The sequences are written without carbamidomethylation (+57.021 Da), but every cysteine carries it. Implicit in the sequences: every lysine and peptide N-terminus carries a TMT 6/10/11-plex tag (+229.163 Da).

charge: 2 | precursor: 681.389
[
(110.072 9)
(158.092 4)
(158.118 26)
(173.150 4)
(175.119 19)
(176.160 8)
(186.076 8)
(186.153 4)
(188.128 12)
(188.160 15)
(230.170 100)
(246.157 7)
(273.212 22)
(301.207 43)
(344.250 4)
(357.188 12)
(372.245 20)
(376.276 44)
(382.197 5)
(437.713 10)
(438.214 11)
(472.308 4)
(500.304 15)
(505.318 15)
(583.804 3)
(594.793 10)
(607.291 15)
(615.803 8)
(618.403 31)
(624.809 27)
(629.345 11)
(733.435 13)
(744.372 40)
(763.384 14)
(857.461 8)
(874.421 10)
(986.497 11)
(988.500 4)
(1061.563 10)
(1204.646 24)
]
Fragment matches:
376.276	y1 +K
505.318	y2 +E
618.403	y3 +L
733.435	y4 +D
1061.563	y7 +AQE
301.207	b1 +A
372.245	b2 +A
500.304	b3 +Q
629.345	b4 +E
744.372	b5 +D
857.461	b6 +L
986.497	b7 +E
273.212	a1
344.250	a2
472.308	a3
230.170	whole tag
Assignment: AAQEDLEK [99%]
Modified residues: only the fixed ones
Elemental formula: C53[13C]8H102N12[15N]2O20
Calculated mass: 1360.7604 Da
Share of listed intensity explained: 59%
Backbone bonds with an ion: 7 of 7
Peptide ends: one end was not made by the enzyme

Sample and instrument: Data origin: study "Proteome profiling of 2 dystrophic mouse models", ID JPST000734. The biological source of the sample is Mus musculus. Sample conditions: strain: C57BL/6 background; material: tibialis anterior muscle; health: mixed: healthy and Duchenne muscular dystrophy models; time: 80 weeks of age; multiplexed genotypes: wild type, mdx, mdx52 (3 mice each); fraction: IEF fraction 30. Enzymatic digestion was performed using trypsin. These are HCD spectra acquired on Q Exactive.